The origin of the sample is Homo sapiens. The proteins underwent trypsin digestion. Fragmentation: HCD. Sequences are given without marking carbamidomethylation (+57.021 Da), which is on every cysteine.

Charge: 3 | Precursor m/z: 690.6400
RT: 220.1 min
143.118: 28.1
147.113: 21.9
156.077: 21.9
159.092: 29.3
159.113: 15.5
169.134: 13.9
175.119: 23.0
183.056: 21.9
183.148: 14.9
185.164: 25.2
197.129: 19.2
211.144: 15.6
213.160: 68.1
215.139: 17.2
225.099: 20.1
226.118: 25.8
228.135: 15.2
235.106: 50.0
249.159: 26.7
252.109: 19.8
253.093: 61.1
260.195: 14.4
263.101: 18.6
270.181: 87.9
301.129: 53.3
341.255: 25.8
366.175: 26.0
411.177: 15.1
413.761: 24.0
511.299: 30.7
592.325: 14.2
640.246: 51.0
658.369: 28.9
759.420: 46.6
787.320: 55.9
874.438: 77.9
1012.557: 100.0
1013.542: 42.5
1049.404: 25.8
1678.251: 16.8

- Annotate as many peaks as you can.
  147.113 y1 +K, 260.195 y2 +I, 511.299 y5 +GGH, 658.369 y6 +F, 759.420 y7 +T, 874.438 y8 +D, 253.093 b2 +N(deam)H, 366.175 b3 +I, 640.246 b5 +CN, 787.320 b6 +F, 1049.404 b8 +FD, 225.099 a2, 252.109 int. GGH

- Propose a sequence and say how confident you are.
  N(deam)HICNFFDFDTFGGHIK, probable

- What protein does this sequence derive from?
  Cell migration-inducing and hyaluronan-binding protein (CEMIP, Q8WUJ3), residues 513 to 529.

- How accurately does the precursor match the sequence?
  Error in ppm: -5.8 (calculated m/z 690.6440).